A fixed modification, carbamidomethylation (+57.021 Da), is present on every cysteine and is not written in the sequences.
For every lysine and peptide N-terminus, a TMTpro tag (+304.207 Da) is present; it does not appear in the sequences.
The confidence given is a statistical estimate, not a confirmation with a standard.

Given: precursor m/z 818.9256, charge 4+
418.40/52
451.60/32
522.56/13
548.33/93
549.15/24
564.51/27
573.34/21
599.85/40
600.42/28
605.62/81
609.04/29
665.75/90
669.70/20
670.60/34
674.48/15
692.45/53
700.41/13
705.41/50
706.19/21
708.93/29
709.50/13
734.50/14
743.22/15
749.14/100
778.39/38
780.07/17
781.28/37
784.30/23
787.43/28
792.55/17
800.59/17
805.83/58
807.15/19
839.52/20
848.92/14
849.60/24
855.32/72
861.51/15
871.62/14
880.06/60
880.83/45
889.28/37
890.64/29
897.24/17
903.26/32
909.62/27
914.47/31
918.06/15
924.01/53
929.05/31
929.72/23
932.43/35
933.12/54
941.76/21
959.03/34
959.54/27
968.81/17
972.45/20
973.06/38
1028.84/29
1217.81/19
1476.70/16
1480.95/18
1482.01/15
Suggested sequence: LPSNVDQSALSCSLSAD[-18.0106]GMLTFSGPK
Estimated confidence: 50%
Other contenders: LPSNVDQSALSCSLSADGMLT[-18.0106]FSGPK [25%]
The doubt is over which residue is modified.
Measured neutral mass: 3271.673 Da
Identified fragments, taking the likeliest candidate: 418.40 is b1; 451.60 is y1; 548.33 is y2; 549.15 is y2 M+1; 605.62 is y3; 674.48 is y4-H2O; 692.45 is y4; 705.41 is y11++; 749.14 is y12++; 805.83 is y13++; 839.52 is y5; 848.92 is y14++; 880.06 is b14-H2O++; 889.28 is b14++; 929.05 is y15++; 932.43 is b15++; 959.03 is b16-H2O++; 972.45 is y16++; 1217.81 is b21++

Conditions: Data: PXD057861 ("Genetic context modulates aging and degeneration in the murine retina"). Sample from Mus musculus. Sample conditions: material: retina; mixed conditions: nine mouse strains at 4, 12 and 18 months, both sexes, plus pooled carrier channel. The digestion used trypsin. These are CID spectra acquired on Orbitrap Eclipse. MS2 resolution: low (0.5 m/z tolerance).